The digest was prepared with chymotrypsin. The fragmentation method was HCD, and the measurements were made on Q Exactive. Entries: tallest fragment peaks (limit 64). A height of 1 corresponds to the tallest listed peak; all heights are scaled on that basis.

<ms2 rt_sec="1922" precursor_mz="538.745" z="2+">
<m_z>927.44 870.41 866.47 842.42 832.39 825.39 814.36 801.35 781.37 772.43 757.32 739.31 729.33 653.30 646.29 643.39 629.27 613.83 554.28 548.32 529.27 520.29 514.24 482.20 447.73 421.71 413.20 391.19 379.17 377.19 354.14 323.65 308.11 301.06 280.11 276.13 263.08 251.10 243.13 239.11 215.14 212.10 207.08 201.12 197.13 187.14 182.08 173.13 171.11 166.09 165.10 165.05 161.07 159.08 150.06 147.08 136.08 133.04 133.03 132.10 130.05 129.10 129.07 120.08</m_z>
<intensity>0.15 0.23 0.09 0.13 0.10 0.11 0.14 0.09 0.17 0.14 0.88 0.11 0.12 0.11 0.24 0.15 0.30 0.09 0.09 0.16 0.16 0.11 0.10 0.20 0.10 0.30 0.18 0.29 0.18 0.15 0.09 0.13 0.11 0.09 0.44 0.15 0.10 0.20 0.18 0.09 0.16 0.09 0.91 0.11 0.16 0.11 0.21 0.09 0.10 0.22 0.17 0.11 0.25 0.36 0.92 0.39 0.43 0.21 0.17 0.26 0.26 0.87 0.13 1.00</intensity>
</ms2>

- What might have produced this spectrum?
  FQTHDQIGM
Certainty: 0.99

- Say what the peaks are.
  120.08: imm F
150.06: y1
207.08: y2
276.13: b2
354.14: int. THD
379.17: b6 2+
482.20: int. QTHD
514.24: b4
629.27: b5
729.33: a6
739.31: b6-H2O
757.32: b6
801.35: y7
842.42: a7
870.41: b7